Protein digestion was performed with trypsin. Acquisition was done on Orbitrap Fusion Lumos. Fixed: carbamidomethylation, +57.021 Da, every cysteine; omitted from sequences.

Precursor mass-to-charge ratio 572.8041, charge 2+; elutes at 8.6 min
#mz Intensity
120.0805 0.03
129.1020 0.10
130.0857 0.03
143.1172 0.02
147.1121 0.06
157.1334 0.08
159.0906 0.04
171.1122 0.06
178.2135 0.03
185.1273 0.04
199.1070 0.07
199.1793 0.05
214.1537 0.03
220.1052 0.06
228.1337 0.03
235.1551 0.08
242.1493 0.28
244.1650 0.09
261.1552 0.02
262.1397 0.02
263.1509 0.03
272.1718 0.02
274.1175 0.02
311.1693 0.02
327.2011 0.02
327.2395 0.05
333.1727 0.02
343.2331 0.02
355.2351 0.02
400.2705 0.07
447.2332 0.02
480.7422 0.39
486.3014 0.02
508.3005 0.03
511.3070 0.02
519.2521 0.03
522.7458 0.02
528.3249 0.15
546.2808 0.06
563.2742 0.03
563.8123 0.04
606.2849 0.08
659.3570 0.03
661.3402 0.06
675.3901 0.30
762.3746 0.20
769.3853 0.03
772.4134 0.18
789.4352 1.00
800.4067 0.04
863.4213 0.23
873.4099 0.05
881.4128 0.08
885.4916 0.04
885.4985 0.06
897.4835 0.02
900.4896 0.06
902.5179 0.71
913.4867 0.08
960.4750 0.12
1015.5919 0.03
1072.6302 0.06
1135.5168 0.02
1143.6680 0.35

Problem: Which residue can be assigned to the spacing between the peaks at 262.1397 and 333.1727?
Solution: The gap equals 71.0330 and corresponds to alanine (A), which has a residue mass of 71.0371.

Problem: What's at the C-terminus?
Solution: Lysine, symbol K.

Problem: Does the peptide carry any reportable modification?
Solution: None.

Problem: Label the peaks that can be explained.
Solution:
| m/z | ion |
|---|---|
| 480.74 | y9^2+ |
| 863.42 | y8 |
| 762.37 | y7 |
| 960.48 | y9 |
| 129.10 | y1-H2O |
| 606.28 | y5 |
| 157.13 | a2 |
| 147.11 | y1 |
| 185.13 | b2 |
| 159.09 | Imm-W |
| 130.09 | y1-NH3 |
| 519.25 | y4 |
| 262.14 | y2 |
| 333.17 | y3 |

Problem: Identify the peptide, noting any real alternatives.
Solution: LAPTGVSWADK
Reliability: 99%
Could also be: -

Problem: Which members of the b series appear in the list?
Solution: b2.

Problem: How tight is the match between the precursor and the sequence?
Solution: The theoretical m/z is 572.8035, which gives an error of +1.1 ppm.

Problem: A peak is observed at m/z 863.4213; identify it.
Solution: Peak at m/z 863.4213, assigned y8: the last 8 residues (TGVSWADK), charge 1+.

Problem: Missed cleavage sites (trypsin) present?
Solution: It has none.